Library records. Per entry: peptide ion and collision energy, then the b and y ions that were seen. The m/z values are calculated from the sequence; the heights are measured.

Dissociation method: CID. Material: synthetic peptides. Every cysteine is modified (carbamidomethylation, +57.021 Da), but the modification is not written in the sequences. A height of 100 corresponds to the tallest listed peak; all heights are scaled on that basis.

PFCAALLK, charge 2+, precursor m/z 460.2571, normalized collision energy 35
147.113; 4 (y1)
245.128; 21 (b2)
260.197; 6 (y2)
338.197; 2 (y6++)
373.281; 4 (y3)
405.159; 14 (b3)
411.731; 6 (y7++)
444.318; 5 (y4)
476.196; 3 (b4)
515.355; 18 (y5)
547.233; 6 (b5)
660.317; 17 (b6)
675.386; 100 (y6)
773.401; 8 (b7)
822.454; 30 (y7)

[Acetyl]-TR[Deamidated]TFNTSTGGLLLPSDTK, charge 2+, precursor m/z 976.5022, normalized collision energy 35
363.187; 2 (y3)
402.198; 1 (b3)
547.272; 100 (y5)
549.267; 1 (b4)
645.351; 1 (y13++)
646.828; 1 (b12++)
660.356; 41 (y6)
663.310; 3 (b5)
702.372; 3 (y14++)
703.370; 3 (b13++)
751.896; 2 (b14++)
764.357; 7 (b6)
773.440; 14 (y7)
775.907; 2 (y15++)
795.412; 2 (b15++)
826.430; 3 (y16++)
851.389; 2 (b7)
852.926; 3 (b16++)
886.524; 6 (y8)
903.449; 3 (b17++)
904.973; 4 (y17++)
943.546; 18 (y9)
952.437; 12 (b8)
1000.567; 5 (y10)
1009.458; 2 (b9)
1066.480; 4 (b10)
1101.615; 7 (y11)
1179.564; 17 (b11)
1188.647; 6 (y12)
1289.695; 3 (y13)
1292.648; 36 (b12)
1403.738; 4 (y14)
1405.732; 85 (b13)
1589.817; 1 (b15)
1651.854; 1 (y16)

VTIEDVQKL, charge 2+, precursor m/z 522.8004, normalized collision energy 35
201.123; 31 (b2)
244.166; 7 (y4++)
260.197; 30 (y2)
314.207; 3 (b3)
366.200; 1 (y6++)
388.255; 11 (y3)
422.742; 39 (y7++)
443.250; 21 (b4)
457.253; 89 (b8++)
473.266; 10 (y8++)
487.324; 14 (y4)
558.277; 14 (b5)
602.351; 27 (y5)
657.345; 17 (b6)
731.393; 44 (y6)
785.404; 52 (b7)
844.477; 100 (y7)
913.499; 34 (b8)
945.525; 13 (y8)

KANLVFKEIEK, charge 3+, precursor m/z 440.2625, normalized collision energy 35
147.113; 24 (y1)
276.155; 6 (y2)
323.692; 6 (y5++)
389.239; 12 (y3)
397.226; 18 (y6++)
427.266; 18 (b4)
503.303; 12 (y8++)
518.282; 29 (y4)
522.316; 12 (b9++)
526.335; 18 (b5)
560.324; 24 (y9++)
586.837; 47 (b10++)
595.843; 100 (y10++)
646.377; 12 (y5)
673.403; 12 (b6)
793.445; 18 (y6)

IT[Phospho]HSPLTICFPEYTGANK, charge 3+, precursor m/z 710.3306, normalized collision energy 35
260.102; 1 (b4++)
261.156; 3 (y2)
295.105; 1 (b2)
308.628; 5 (b5++)
327.166; 5 (y6++)
332.193; 2 (y3)
365.170; 5 (b6++)
389.214; 7 (y4)
415.694; 3 (b7++)
432.164; 5 (b3)
440.214; 44 (y8++)
472.236; 12 (b8++)
490.262; 8 (y5)
513.748; 21 (y9++)
519.196; 5 (b4)
552.251; 12 (b9++)
593.763; 25 (y10++)
616.249; 69 (b5)
625.786; 35 (b10++)
650.306; 11 (y11++)
653.325; 30 (y6)
674.312; 8 (b11++)
700.829; 91 (y12++)
729.333; 6 (b6)
738.833; 6 (b12++)
757.371; 1 (y13++)
782.368; 9 (y7)
805.898; 2 (y14++)
820.365; 10 (b13++)
830.381; 9 (b7)
849.414; 3 (y15++)
870.889; 5 (b14++)
879.421; 100 (y8)
899.400; 4 (b15++)
917.943; 2 (y16++)
934.918; 5 (b16++)
943.465; 34 (b8)
991.940; 4 (b17++)
1008.450; 4 (y17++)
1026.489; 22 (y9)
1103.495; 13 (b9)
1186.520; 14 (y10)
1250.564; 16 (b10)

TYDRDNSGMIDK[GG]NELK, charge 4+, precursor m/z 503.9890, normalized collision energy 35
260.197; 6 (y2)
265.118; 6 (b2)
373.214; 7 (y5++)
380.145; 1 (b3)
389.239; 3 (y3)
426.678; 1 (b7++)
430.727; 3 (y6++)
455.188; 3 (b8++)
487.269; 10 (y7++)
493.237; 2 (y12+++)
520.709; 2 (b9++)
536.246; 1 (b4)
545.270; 7 (y13+++)
552.790; 2 (y8++)
581.300; 7 (y9++)
583.613; 100 (y14+++)
585.253; 5 (b14+++)
622.948; 1 (b15+++)
624.816; 5 (y10++)
634.764; 9 (b11++)
637.967; 13 (y15+++)
681.838; 4 (y11++)
745.420; 5 (y5)
860.447; 4 (y6)
877.376; 3 (b14++)
1040.410; 1 (b9)

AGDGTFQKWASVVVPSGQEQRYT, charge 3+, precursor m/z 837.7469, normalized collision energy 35
283.129; 1 (y2)
402.162; 1 (b5)
439.230; 2 (y3)
484.725; 1 (y8++)
531.754; 5 (b10++)
533.252; 25 (y9++)
549.230; 2 (b6)
567.289; 4 (y4)
575.270; 3 (b11++)
582.786; 8 (y10++)
624.804; 12 (b12++)
632.320; 4 (y11++)
674.338; 30 (b13++)
677.289; 5 (b7)
681.854; 2 (y12++)
696.331; 5 (y5)
723.872; 87 (b14++)
725.370; 16 (y13++)
760.889; 6 (y14++)
772.399; 10 (b15++)
805.384; 10 (b8)
815.915; 9 (b16++)
824.390; 2 (y6)
844.426; 1 (b17++)
881.411; 6 (y7)
908.455; 4 (b18++)
917.976; 5 (y16++)
968.443; 6 (y8)
972.976; 7 (b19++)
982.005; 3 (y17++)
991.463; 2 (b9)
1037.005; 3 (b20++)
1055.539; 1 (y18++)
1062.500; 4 (b10)
1065.496; 100 (y9)
1106.063; 2 (y19++)
1115.056; 14 (b21++)
1134.574; 2 (y20++)
1149.532; 2 (b11)
1164.564; 14 (y10)
1196.588; 4 (b22++)
1248.601; 3 (b12)
1263.633; 5 (y11)
1347.669; 6 (b13)
1446.738; 12 (b14)

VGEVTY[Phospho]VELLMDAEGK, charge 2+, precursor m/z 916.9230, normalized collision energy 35
286.140; 9 (b3)
333.177; 2 (y3)
385.208; 16 (b4)
404.214; 13 (y4)
438.728; 4 (y8++)
486.256; 8 (b5)
503.250; 5 (y9++)
519.241; 41 (y5)
650.281; 100 (y6)
674.299; 4 (y11++)
724.823; 7 (y12++)
729.286; 36 (b6)
763.365; 91 (y7)
774.357; 47 (y13++)
828.354; 33 (b7)
838.878; 13 (y14++)
867.389; 54 (y15++)
876.450; 95 (y8)
957.396; 28 (b8)
1005.492; 75 (y9)
1070.481; 59 (b9)
1104.561; 85 (y10)
1183.565; 65 (b10)
1314.605; 25 (b11)
1347.590; 49 (y11)
1429.632; 11 (b12)
1448.638; 83 (y12)
1500.669; 5 (b13)
1547.706; 13 (y13)
1629.712; 12 (b14)
1686.733; 10 (b15)

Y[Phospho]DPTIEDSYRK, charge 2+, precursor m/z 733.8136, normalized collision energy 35
359.064; 1 (b2)
455.735; 3 (y7++)
456.117; 9 (b3)
506.259; 2 (y8++)
553.309; 6 (y4)
554.785; 100 (y9++)
557.164; 3 (b4)
612.299; 1 (y10++)
668.336; 7 (y5)
670.248; 8 (b5)
797.379; 13 (y6)
799.291; 2 (b6)
910.463; 6 (y7)
1011.511; 1 (y8)
1108.563; 1 (y9)

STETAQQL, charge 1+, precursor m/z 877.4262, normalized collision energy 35
260.160; 3 (y2)
318.130; 1 (b3)
388.219; 15 (y3)
419.177; 5 (b4)
459.256; 8 (y4)
490.214; 18 (b5)
560.304; 17 (y5)
618.273; 42 (b6)
689.346; 11 (y6)
746.332; 100 (b7)

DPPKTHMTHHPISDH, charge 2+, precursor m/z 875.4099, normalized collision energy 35
568.273; 2 (y5)
740.362; 9 (b13++)
769.370; 3 (y13++)
797.875; 6 (b14++)
807.382; 1 (b7)
817.896; 100 (y14++)